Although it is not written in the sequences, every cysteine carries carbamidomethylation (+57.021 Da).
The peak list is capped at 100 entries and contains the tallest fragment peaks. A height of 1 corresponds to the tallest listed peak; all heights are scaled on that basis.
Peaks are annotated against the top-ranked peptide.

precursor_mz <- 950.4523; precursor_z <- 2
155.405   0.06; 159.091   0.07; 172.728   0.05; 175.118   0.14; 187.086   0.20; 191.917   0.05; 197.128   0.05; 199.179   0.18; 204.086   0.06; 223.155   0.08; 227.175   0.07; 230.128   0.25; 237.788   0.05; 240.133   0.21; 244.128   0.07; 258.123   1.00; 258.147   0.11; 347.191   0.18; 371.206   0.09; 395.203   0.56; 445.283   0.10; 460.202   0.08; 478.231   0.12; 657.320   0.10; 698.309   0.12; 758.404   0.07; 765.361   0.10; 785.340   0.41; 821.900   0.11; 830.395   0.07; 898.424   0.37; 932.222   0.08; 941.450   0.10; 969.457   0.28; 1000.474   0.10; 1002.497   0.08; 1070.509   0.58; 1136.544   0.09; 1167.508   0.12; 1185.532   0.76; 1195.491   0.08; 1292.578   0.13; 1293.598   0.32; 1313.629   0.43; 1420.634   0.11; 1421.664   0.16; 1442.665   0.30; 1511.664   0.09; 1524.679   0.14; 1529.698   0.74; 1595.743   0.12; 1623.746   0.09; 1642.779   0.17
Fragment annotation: immonium W = 159.091, y1 = 175.118, a2 = 230.128, internal-KD = 244.128, b2 = 258.123, b3 = 371.206, y3 = 395.203, internal-SEKD = 460.202, y12^2+ = 657.320, y6 = 698.309, y14^2+ = 765.361, y7 = 785.340, y15^2+ = 821.900, b7 = 830.395, y8 = 898.424, p-H2O^2+ = 941.450, y9 = 969.457, b9 = 1002.497, y10 = 1070.509, y11 = 1185.532, y12 = 1313.629, y13 = 1442.665, y14 = 1529.698, y15 = 1642.779
Best hit: AWISEKDTALSTSDYGR
Confidence: fairly high, 90%
Calculated mass: 1898.9010 Da
Intensity explained: 68%
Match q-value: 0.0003
Residues the ladder does not order: A1-W2, T12-D14, Y15-G16

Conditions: The sample: organism: Dichocoenia stokesii; material: coral nubbin (tissue with skeleton). Proteolysis was carried out with trypsin. The instrument in this experiment was Orbitrap Fusion Lumos.